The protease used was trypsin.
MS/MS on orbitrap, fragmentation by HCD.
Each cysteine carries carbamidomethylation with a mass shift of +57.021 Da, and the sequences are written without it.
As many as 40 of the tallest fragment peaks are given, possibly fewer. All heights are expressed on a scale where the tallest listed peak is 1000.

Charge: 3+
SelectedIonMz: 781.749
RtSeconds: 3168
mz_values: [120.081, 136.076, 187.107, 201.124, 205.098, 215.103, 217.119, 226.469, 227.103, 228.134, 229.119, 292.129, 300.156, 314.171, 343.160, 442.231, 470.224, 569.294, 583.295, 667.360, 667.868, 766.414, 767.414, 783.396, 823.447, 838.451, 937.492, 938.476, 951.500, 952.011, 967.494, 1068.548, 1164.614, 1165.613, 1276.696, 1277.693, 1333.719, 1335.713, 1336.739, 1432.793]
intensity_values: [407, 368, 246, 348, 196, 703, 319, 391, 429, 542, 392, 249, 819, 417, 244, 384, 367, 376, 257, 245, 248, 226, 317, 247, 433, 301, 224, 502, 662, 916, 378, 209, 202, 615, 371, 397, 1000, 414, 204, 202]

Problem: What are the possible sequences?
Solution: VDVQPETAAVGPLVEALAEHAAR (0.99)

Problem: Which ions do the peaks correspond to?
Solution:
y5+	583.30
y7+	767.41
y8+	838.45
y9+	967.49
y12+	1276.70
y13+	1333.72
y13++	667.36
y14+	1432.79
y19++	951.50
b2+	215.10
b3+	314.17
b4+	442.23
a2+	187.11
AVG internal	228.13
VEA internal	300.16
DVQ internal	343.16
PETAA internal	470.22
PETAAV internal	569.29
y12+ M+1	1277.69